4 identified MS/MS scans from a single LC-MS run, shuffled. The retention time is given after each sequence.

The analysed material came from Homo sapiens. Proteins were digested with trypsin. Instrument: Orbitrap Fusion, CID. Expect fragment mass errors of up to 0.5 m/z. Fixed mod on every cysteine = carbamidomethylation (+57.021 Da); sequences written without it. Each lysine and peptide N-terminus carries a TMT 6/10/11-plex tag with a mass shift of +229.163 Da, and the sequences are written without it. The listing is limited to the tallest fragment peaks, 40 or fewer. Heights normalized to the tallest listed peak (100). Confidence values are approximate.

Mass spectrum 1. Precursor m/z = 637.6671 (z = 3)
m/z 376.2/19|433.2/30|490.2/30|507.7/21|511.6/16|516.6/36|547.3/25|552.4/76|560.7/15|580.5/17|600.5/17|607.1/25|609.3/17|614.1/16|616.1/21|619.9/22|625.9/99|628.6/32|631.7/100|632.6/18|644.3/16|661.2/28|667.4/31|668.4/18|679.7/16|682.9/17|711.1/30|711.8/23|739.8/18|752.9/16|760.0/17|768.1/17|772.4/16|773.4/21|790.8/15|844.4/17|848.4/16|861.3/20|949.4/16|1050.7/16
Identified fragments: 376.2 (y(1)+), 433.2 (y(2)+), 490.2 (y(3)+), 547.3 (y(4)+), 661.2 (y(5)+), 861.3 (y(7)+), 609.3 (b(3)+), 848.4 (b(6)+), 949.4 (b(7)+), 625.9 (b(10)++), 682.9 (b(11)++), 711.1 (b(12)++), 739.8 (b(13)++), 644.3 (y(5)-NH3+), 844.4 (y(7)-NH3+), 516.6 (b(8)-H2O++), 552.4 (b(9)-H2O++), 631.7 (precursor-H2O+++)
Ranked matches: {"EYSPAATTAENGGGK": "secure"}
Eluted at 42.6 min

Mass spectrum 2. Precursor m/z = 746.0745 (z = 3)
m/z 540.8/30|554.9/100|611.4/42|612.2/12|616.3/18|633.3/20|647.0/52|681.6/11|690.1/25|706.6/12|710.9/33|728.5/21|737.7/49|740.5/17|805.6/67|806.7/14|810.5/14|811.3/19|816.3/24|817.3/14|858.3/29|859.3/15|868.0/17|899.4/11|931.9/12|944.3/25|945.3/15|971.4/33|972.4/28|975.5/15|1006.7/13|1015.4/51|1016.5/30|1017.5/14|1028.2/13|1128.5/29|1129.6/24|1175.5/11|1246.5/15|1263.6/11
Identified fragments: 616.3 (y(5)+), 816.3 (y(7)+), 944.3 (y(8)+), 1015.4 (y(9)+), 1128.5 (y(10)+), 633.3 (y(11)++), 690.1 (y(12)++), 858.3 (b(5)+), 971.4 (b(6)+), 554.9 (b(7)++), 611.4 (b(8)++), 647.0 (b(9)++), 710.9 (b(10)++), 811.3 (b(12)++), 931.9 (b(14)++), 817.3 (y(7)+ M+1), 859.3 (b(5)+ M+1), 945.3 (y(8)+ M+1), 1016.5 (y(9)+ M+1), 1129.6 (y(10)+ M+1)
Ranked matches: {"EIEQELHLAQAEIQSLR": "secure"}
Eluted at 164.1 min

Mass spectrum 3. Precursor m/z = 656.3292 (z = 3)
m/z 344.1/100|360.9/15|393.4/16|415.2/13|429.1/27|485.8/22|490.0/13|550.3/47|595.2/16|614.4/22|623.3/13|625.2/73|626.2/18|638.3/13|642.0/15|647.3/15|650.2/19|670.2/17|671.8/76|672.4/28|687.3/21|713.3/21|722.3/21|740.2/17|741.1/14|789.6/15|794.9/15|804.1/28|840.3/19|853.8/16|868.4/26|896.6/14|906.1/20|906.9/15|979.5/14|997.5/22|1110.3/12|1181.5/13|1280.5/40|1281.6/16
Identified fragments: 625.2 (y(4)+), 740.2 (y(5)+), 868.4 (y(6)+), 997.5 (y(7)+), 1110.3 (y(8)+), 1181.5 (y(9)+), 1280.5 (y(10)+), 687.3 (b(4)+), 429.1 (b(6)++), 485.8 (b(7)++), 550.3 (b(8)++), 614.4 (b(9)++), 671.8 (b(10)++), 804.1 (b(12)++), 670.2 (b(4)-NH3+), 713.3 (b(11)-H2O++), 794.9 (b(12)-H2O++), 415.2 (a(2)+), 344.1 (b(4)++ or y(2)-NH3+), 722.3 (b(11)++ or y(5)-H2O+), 650.2 (precursor-H2O+++), 626.2 (y(4)+ M+1), 1281.6 (y(10)+ M+1)
Ranked matches: {"GREDVALEQDTYWR": "secure"}
Eluted at 67.4 min

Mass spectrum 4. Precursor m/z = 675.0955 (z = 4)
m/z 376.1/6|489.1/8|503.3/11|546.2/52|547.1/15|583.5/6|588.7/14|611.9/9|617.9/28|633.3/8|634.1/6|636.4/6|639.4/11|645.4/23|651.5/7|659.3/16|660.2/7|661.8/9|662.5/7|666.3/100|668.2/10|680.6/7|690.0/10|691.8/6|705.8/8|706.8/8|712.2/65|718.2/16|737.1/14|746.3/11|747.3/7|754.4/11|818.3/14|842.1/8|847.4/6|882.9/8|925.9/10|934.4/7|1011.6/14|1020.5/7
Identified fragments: 489.1 (y(4)+), 546.2 (y(5)+), 659.3 (y(6)+), 746.3 (y(7)+), 847.4 (y(8)+), 934.4 (y(9)+), 668.2 (b(4)+), 633.3 (b(9)++), 690.0 (b(10)++), 754.4 (b(11)++), 818.3 (b(12)++), 925.9 (b(14)++), 547.1 (y(5)+ M+1)
Ranked matches: {"HETAQQLEVLEQQSTSLGQDAR": "secure"}
Eluted at 75.8 min